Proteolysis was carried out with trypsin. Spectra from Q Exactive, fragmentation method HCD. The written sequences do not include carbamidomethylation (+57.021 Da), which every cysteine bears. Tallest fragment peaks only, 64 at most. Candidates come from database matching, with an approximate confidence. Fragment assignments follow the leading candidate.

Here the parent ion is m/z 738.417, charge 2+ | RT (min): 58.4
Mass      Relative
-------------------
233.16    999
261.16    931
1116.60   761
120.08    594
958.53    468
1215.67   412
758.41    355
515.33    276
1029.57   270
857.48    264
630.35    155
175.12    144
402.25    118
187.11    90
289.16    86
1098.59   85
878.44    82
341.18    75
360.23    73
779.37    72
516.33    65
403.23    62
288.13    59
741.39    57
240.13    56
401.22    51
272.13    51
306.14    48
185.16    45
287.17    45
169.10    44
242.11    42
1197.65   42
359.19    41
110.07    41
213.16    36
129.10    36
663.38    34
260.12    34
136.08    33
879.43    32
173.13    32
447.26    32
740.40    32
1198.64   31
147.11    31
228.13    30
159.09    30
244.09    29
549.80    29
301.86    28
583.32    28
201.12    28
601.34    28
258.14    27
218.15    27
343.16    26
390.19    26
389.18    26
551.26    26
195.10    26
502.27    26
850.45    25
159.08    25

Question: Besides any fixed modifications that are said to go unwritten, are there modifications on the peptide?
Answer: No, nothing to report.

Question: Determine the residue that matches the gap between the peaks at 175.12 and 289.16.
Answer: The gap comes to 114.04. The residue that fits is asparagine (N), residue mass 114.04.

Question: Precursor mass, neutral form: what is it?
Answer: 1474.819 Da, the result of (m/z minus 1.00728) times 2.

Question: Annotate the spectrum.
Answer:
| m/z | ion |
|---|---|
| 175.12 | y1 +R |
| 289.16 | y2 +N |
| 402.25 | y3 +L |
| 515.33 | y4 +I |
| 630.35 | y5 +D |
| 758.41 | y6 +Q |
| 857.48 | y7 +V |
| 958.53 | y8 +T |
| 1029.57 | y9 +A |
| 1116.60 | y10 +S |
| 1215.67 | y11 +V |
| 261.16 | b2 +FL |
| 360.23 | b3 +V |
| 447.26 | b4 +S |
| 272.13 | y2-NH3 |
| 740.40 | y6-H2O |
| 741.39 | y6-NH3 |
| 1098.59 | y10-H2O |
| 549.80 | y10-H2O 2+ |
| 1197.65 | y11-H2O |
| 1198.64 | y11-NH3 |
| 601.34 | b6-H2O |
| 233.16 | a2 |
| 159.08 | int SA |
| 169.10 | int VS-H2O |
| 173.13 | int TV-CO |
| 185.16 | int LV-CO |
| 187.11 | int VS |
| 201.12 | int TV |
| 213.16 | int LV |
| 228.13 | int VQ |
| 240.13 | int VSA-H2O |
| 242.11 | int SAT-H2O |
| 244.09 | int QD |
| 258.14 | int VSA |
| 260.12 | int SAT |
| 343.16 | int VQD |
| 359.19 | int VSAT |
| 120.08 | imm(F) |

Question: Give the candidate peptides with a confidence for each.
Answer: FLVSATVQDILNR
Confidence: 0.99

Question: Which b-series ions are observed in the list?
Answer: b2, b3 and b4.

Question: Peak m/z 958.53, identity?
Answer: The ion y8 gives the peak at m/z 958.53; it corresponds to the last 8 residues (TVQDILNR), charge 1+.

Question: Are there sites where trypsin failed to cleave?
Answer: Zero missed sites.

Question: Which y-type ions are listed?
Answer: y1, y2, y3, y4, y5, y6, y7, y8, y9, y10 and y11.